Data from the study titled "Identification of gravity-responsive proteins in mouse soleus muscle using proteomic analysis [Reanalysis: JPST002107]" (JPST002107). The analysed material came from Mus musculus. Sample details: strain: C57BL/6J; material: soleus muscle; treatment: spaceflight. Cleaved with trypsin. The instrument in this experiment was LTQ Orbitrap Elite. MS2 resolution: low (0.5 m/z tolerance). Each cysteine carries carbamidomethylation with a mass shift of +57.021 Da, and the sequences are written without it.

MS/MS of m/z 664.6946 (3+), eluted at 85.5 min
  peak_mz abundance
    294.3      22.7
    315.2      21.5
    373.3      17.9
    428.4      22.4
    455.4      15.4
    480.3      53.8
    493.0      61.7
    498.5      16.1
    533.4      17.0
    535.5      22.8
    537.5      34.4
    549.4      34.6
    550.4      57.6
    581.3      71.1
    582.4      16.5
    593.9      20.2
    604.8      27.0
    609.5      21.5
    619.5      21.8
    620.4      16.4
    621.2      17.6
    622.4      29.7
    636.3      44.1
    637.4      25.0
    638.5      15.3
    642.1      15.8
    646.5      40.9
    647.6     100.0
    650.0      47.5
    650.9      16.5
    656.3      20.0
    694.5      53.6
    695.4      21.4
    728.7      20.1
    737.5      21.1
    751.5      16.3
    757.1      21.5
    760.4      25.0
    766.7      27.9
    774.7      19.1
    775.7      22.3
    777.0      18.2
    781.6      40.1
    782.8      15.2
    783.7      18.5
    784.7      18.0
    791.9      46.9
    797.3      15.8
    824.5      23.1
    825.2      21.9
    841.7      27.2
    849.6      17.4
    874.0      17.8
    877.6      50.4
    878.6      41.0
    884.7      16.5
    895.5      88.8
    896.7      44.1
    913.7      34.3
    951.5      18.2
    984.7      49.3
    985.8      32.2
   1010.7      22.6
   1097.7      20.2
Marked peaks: -
Peptide: unidentified